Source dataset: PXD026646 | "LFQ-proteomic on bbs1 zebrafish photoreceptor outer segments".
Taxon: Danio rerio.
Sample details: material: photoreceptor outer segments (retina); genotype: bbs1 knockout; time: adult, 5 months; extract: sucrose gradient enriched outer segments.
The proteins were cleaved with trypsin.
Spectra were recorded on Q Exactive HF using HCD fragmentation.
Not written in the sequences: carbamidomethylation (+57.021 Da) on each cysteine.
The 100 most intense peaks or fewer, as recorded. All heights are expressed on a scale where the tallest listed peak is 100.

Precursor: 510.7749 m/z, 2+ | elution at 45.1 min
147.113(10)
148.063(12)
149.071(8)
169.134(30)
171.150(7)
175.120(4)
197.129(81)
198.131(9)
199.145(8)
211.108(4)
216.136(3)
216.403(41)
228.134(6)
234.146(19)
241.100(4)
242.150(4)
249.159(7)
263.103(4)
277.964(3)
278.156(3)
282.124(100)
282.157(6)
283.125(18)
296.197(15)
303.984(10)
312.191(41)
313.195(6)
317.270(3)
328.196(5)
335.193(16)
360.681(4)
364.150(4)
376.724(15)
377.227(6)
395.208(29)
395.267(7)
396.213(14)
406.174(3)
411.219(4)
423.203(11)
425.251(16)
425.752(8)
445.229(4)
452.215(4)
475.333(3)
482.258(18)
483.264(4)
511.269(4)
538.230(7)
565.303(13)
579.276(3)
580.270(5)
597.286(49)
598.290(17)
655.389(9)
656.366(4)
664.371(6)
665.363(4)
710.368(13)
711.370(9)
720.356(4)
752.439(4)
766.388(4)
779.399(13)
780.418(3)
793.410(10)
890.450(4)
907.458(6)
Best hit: LNEVLSSMK, 90%
Calculated monoisotopic mass: 1019.5321 Da
Matched intensity: 8%
Backbone bonds with an ion: 8 of 8
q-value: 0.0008
Protein: Isocitrate dehydrogenase [NAD] subunit, mitochondrial (idh3b, A0A2R8QPC9)
Location: 98-106
Precursor neutral mass: 1019.535 Da
Residues the ladder does not order: none
Ions assigned:
147.113  y1
211.108  b2-NH3
228.134  b2
278.156  y2
445.229  y8-H2O++
452.215  y4
565.303  y5
656.366  b6
664.371  y6
793.410  y7
907.458  y8